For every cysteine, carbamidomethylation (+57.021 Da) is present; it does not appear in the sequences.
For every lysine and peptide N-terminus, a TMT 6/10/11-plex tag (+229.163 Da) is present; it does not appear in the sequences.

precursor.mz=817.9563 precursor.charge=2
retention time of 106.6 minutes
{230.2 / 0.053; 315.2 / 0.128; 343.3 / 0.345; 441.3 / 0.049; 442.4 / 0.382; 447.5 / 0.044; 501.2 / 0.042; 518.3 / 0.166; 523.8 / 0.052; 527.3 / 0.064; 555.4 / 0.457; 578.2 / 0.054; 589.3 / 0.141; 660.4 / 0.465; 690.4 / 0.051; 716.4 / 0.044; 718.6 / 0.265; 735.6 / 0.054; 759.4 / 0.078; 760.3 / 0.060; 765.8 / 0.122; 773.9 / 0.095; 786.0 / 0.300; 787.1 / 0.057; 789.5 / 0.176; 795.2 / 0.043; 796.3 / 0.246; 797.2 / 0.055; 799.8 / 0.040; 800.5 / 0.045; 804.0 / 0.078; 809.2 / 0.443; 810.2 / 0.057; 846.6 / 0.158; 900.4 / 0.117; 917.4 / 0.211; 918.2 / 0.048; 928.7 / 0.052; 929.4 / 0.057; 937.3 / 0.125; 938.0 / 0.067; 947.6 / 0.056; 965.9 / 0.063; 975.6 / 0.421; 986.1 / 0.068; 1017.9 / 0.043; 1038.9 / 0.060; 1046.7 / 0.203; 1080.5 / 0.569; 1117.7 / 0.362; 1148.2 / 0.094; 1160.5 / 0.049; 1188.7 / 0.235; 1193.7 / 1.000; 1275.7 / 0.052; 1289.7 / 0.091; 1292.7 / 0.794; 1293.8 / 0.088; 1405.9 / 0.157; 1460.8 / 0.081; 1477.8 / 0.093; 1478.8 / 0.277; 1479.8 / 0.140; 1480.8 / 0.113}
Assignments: 518.3 -> y5, 589.3 -> y6, 660.4 -> y7, 789.5 -> y8, 917.4 -> y9, 1080.5 -> y10, 1193.7 -> y11, 1292.7 -> y12, 343.3 -> b1, 442.4 -> b2, 555.4 -> b3, 718.6 -> b4, 846.6 -> b5, 975.6 -> b6, 1046.7 -> b7, 1117.7 -> b8, 1188.7 -> b9, 1289.7 -> b10, 1460.8 -> b12, 900.4 -> y9-NH3, 1275.7 -> y12-NH3, 315.2 -> a1, 527.3 -> a3, 690.4 -> a4, 947.6 -> a6, 809.2 -> p-H2O 2+, 1293.8 -> y12 13C
Rank 1: LVLYQEAAATNGR
Estimated probability: 0.99
Also possible: nothing close
Mods: only the fixed ones | Molecular formula: C69[13C]4H120N19[15N]O22 | Calculated monoisotopic mass: 1633.8991 Da | Precursor mass error: -0.6 ppm | Cleavages seen: 11 of 12 | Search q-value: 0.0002 | Source protein: Nucleoporin NDC1 (Ndc1, Q8VCB1) | Protein positions: 381-393

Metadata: The biological material was derived from Mus musculus. Protein digestion was performed with trypsin. The fragmentation method was CID. MS2 resolution: low (0.5 m/z tolerance).